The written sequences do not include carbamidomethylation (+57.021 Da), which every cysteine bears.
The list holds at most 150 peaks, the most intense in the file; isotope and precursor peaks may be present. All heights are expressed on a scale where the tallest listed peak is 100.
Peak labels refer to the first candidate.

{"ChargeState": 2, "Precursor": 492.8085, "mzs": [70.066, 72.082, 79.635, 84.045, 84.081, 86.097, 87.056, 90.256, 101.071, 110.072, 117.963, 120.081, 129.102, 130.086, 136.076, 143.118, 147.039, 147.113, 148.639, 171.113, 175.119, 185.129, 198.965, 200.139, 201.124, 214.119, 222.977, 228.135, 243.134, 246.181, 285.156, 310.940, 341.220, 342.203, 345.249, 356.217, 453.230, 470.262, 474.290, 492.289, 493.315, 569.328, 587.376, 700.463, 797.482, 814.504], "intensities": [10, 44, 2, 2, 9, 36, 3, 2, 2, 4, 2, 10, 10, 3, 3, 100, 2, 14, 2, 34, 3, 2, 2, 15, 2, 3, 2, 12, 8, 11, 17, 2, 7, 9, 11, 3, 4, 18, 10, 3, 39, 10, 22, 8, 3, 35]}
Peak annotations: a2 (143.118); immonium V (72.082); immonium L/I (86.097); y7 (814.504); b2 (171.113); y5 (587.376); internal-NLLE (470.262); b3 (285.156); internal-NL-CO (200.139); y1 (147.113); internal-NL (228.135); y3 (345.249); y2 (246.181); y4 (474.290); y1-H2O (129.102); internal-LEV (342.203); immonium K-NH3 (84.081); internal-LE (243.134); y6 (700.463); internal-NLL (341.220); immonium N (87.056); y1-NH3 (130.086); internal-VN (214.119); y7-NH3 (797.482); internal-LLE (356.217); immonium E-H2O (84.045)
Possible sequences:
#1 AVNLLEVVK (prob. 99%)
Precursor error: +0.9 ppm; Intensity explained: 81%; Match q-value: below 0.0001; Measured neutral mass: 983.602 Da

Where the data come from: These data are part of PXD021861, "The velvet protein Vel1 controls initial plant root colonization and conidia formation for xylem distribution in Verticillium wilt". The sample was prepared from Verticillium dahliae JR2. Experimental condition: strain: JR2; material: mycelium; medium: potato dextrose medium; time: 72 h growth; extract: GFP-Trap affinity pull-down. The protein sample was treated with trypsin for digestion. The mass spectrometer used for acquisition was Q Exactive HF. These are deconvoluted peaks, so an ion of higher charge, the precursor included, can appear at its 1+ m/z.